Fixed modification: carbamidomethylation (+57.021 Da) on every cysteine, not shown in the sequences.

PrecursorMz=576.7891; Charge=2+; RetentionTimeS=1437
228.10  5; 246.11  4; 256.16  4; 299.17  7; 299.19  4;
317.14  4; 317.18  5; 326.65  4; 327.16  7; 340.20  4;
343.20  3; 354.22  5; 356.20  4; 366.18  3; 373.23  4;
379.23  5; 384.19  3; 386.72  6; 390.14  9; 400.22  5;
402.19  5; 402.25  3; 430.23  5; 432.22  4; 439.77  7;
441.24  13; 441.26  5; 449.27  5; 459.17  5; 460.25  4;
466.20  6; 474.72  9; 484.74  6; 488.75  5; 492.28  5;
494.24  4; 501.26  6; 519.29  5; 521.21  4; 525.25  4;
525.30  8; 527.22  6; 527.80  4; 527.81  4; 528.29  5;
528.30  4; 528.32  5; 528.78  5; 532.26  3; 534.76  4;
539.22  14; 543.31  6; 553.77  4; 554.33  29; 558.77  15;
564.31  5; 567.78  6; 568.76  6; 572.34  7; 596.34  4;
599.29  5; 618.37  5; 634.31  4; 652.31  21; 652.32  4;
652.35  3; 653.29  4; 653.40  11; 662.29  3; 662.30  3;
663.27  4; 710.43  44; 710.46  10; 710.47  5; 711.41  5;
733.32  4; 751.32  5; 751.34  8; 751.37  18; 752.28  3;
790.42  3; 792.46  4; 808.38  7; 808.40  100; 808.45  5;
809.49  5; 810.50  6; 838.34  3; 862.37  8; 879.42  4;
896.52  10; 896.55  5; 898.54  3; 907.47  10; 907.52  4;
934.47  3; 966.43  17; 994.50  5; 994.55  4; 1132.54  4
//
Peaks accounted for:
ion	m/z
y4	539.22
y5 +L	652.31
y5^2	326.65
y6 +V	751.37
y7 +G	808.40
y8 +V	907.47
y9 +S	994.50
b3 +ASS	246.11
b5 +VG	402.19
b6 +V	501.26
y3-18	354.22
y4-98	441.24
y4-18	521.21
y5-98	554.33
y5-18	634.31
y6-98	653.40
y7-98	710.43
y8-98	809.49
y9-98	896.52
y9-18^2	488.75
y10-98^2	492.28
y10-18^2	532.26
b3-18	228.10
b4-18	327.16
b5-18	384.19
b7-18	596.34
precursor-98^2	527.80
precursor-18^2	567.78
internal SVGV	343.20
precursor-98^2+i	528.30
Candidate peptides:
1. ASSVGVLS[+79.9663]PQK (99%)
Modifications: phosphorylation on S8
Molecular formula: C46H82N13O19P
Precursor mass error: +4.2 ppm
Bond coverage: 6 of 10
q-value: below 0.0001
Observed mass: 1151.564 Da

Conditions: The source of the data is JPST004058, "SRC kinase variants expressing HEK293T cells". This one is from Homo sapiens. Conditions of this sample: strain: HEK293T; material: cell lysate; extract: TiO2 phosphopeptide enrichment. Digested with trypsin.